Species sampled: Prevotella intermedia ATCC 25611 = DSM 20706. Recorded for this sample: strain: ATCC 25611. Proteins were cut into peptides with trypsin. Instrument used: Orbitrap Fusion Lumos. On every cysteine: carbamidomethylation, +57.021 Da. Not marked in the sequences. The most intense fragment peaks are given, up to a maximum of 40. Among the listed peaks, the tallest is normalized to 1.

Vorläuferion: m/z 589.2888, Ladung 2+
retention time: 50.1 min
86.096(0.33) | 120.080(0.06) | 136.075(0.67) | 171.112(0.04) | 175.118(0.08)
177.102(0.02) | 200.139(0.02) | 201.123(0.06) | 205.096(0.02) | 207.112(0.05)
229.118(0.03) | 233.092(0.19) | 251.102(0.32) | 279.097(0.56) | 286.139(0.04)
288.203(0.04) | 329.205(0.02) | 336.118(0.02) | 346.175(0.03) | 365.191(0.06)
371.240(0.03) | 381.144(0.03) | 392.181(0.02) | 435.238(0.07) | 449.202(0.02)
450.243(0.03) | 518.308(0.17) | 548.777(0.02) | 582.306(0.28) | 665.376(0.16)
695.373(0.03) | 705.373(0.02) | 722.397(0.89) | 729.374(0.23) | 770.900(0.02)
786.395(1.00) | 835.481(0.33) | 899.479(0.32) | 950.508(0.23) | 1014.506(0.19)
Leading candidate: YDIGFFM(+15.99)LR 99%
Chemical formula: C56H80N12O14S | Calculated monoisotopic mass: 1176.5638 Da | Precursor error: -0.6 ppm | Intensity explained: 94% | Neutral mass: 1176.563 Da | Residues the ladder does not order: none
Fragment annotation: Imm-L/I at 86.096 | Imm-F at 120.080 | Imm-Y at 136.075 | IG internal at 171.112 | y1 at 175.118 | GF-CO internal at 177.102 | DI-CO internal at 201.123 | GF internal at 205.096 | DI internal at 229.118 | a2 at 251.102 | b2 at 279.097 | DIG internal at 286.139 | y2 at 288.203 | y5++ at 365.191 | y3-CH4SO at 371.240 | b3 at 392.181 | y3 at 435.238 | b4 at 449.202 | y7++ at 450.243 | y4-CH4SO at 518.308 | y4 at 582.306 | y5-CH4SO at 665.376 | y6-CH4SO at 722.397 | y5 at 729.374 | y6 at 786.395 | y7-CH4SO at 835.481 | y7 at 899.479 | y8-CH4SO at 950.508 | y8 at 1014.506